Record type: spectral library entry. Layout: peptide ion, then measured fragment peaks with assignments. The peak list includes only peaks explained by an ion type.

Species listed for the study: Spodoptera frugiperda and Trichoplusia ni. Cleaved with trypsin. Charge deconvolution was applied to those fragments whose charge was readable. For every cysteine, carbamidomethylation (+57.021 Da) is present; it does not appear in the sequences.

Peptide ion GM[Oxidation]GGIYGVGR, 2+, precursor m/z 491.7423
136.0757	13 = immonium Y
141.0658	25 = b2-CH4SO
158.0924	5 = y1-NH3
175.1190	15 = y1
198.0872	7 = b3-CH4SO
205.0641	22 = b2
215.1141	7 = y2-NH3
228.1345	4 = internal GGI
232.1404	14 = y2
255.1086	5 = b4-CH4SO
262.0857	7 = b3
319.1070	6 = b4
331.2086	5 = y3
368.1928	8 = b5-CH4SO
371.2034	4 = y4-NH3
388.2300	40 = y4
534.2674	5 = y5-NH3
551.2937	75 = y5
664.3774	11 = y6
721.3987	16 = y7
778.4198	100 = y8
Match probability: 99%